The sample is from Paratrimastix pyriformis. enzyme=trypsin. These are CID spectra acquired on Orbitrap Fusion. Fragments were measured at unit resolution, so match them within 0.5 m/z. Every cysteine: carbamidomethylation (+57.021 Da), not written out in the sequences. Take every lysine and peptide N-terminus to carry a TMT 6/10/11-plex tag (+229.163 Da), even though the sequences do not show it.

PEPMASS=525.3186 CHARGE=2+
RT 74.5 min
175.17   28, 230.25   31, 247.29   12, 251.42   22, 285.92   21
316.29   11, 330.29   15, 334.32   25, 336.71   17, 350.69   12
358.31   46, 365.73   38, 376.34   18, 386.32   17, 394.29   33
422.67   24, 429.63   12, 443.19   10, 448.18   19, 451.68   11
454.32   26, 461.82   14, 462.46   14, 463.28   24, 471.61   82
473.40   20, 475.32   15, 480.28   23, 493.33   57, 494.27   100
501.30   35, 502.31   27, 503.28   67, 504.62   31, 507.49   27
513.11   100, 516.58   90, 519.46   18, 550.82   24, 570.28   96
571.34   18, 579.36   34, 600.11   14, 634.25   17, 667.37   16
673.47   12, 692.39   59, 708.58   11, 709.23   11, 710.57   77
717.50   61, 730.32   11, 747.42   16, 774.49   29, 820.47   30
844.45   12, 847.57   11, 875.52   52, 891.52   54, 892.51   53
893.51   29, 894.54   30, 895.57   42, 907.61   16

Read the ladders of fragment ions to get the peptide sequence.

Precursor: m/z 525.3186; charge: 2+; neutral mass: 1048.623 Da.

y series, read from the C-terminus, starting from water plus a proton (19.018):
y1 175.17: +156.15 = R
y? 480.28: +305.11 = a gap that this step does not resolve
y? 579.36: +99.08 = V
y? 692.39: +113.03 = L/I
The whole peptide (MH+) lies 357.24 above the last y ion, matching Q with the terminal +229.16

Here is the b series, read from the N-terminus and starting from a proton (1.007):
b1 358.31: +357.30 = Q with the terminal +229.16
b3 570.28: +211.97 = possibly D + P, or L/I + V
b4 717.50: +147.22 = F
b5 774.49: +56.99 = G
b6 875.52: +101.03 = T
MH+ - H2O - last b ion: 156.10 = R

With a calculated mass of 1048.623 Da, QIVFGTR is the matched peptide. Caveat: nothing in these steps tells L from I.

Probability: 0.99
Ions assigned:
y1 175.17
a1 330.29
b1 358.31
b2-17 454.32
y4-17 463.28
y4 480.28
prec-18^2+ 516.58
b3 570.28
b3 isotope 571.34
y5 579.36
y6 692.39
b4 717.50
b5 774.49
a6 847.57
b6 875.52